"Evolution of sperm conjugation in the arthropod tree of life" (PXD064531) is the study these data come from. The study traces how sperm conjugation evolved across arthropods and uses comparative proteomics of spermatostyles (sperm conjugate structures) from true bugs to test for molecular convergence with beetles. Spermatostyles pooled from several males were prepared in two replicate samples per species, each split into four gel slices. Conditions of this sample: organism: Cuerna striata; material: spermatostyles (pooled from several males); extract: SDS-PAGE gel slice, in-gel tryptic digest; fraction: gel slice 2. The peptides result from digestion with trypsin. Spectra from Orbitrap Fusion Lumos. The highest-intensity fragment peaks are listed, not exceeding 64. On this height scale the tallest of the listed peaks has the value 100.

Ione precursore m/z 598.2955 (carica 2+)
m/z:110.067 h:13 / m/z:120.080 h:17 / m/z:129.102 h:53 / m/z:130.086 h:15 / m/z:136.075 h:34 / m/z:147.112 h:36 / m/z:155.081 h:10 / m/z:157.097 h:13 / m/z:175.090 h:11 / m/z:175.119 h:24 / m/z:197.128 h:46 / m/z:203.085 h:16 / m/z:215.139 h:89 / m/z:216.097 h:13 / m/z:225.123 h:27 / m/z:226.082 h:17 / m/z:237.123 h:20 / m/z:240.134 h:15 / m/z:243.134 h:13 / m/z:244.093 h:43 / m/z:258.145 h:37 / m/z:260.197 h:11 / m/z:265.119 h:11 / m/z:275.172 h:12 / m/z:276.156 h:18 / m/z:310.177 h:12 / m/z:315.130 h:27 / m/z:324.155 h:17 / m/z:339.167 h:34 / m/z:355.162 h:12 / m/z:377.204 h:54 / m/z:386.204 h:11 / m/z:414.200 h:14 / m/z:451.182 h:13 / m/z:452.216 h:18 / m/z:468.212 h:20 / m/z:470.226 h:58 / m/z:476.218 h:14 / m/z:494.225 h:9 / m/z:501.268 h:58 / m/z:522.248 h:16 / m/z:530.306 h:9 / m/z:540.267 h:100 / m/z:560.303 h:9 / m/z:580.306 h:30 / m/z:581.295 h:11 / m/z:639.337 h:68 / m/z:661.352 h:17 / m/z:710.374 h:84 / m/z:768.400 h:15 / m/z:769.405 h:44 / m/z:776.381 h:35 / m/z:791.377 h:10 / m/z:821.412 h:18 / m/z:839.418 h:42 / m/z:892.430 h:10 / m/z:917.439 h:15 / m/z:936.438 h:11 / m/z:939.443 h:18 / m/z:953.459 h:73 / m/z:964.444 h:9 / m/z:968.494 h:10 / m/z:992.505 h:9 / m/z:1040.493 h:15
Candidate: ELNEAVYTEK (prob. 0.99)
PTMs: none
Cleavages seen: 8 of 9
Observed mass: 1194.576 Da
Order not shown by the fragments: E1-L2
Labelled peaks: y1-18 (129.102), y1-17 (130.086), imm(Y) (136.075), y1 (147.112), a2 (215.139), internal NE-28 (216.097), b2-18 (225.123), internal NE-18 (226.082), internal YT-28 (237.123), b2 (243.134), internal NE (244.093), y2-18 (258.145), internal YT (265.119), y2 (276.156), internal NEA (315.130), b3-18 (339.167), y3 (377.204), internal NEAV (414.200), b4-18 (468.212), y4 (540.267), y5 (639.337), y6 (710.374), y7-18 (821.412), y7 (839.418), y8-17 (936.438), y8 (953.459)